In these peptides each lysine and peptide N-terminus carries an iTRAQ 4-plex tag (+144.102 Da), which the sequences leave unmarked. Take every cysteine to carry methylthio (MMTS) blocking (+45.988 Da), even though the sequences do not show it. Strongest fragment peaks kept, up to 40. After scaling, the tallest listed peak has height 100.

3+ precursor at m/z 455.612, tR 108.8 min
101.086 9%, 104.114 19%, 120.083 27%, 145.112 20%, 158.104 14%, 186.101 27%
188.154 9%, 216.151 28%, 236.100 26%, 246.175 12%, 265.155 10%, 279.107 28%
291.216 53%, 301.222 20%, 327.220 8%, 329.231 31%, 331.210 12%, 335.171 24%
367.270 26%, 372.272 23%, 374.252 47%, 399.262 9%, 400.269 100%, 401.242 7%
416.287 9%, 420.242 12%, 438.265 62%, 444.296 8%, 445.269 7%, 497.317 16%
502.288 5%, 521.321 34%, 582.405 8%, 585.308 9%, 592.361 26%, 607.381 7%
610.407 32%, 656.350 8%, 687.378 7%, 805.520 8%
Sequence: ALAPIVAFM(+15.99)K, probability 99%
Elemental formula: C59[13C]6H109N13[15N]2O14S; Theoretical neutral mass: 1363.8141 Da; Matched intensity: 50%; Backbone bonds with an ion: 7 of 9; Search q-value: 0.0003; Stretches of unproven order: A1-L2, F8-M9
Marked peaks: 120.083 immonium F; 188.154 a1; 291.216 y1; 329.231 b2; 372.272 a3; 374.252 y2-CH4SO; 400.269 b3; 420.242 y2-H2O; 497.317 b4; 521.321 y3-CH4SO; 585.308 y3; 592.361 y4-CH4SO; 610.407 b5; 656.350 y4

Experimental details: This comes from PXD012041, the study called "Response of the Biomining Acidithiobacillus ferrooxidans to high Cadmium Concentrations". In terms of species, the sample is from Acidithiobacillus ferrooxidans ATCC 53993. The sample: strain: ATCC 53993; material: cells; itraq mix: control (114), adapted to 100 mM CdSO4 (115), 60 min shock in 75 mM CdSO4 (116). Enzymatic digestion was performed using trypsin. Measured on TripleTOF 5600.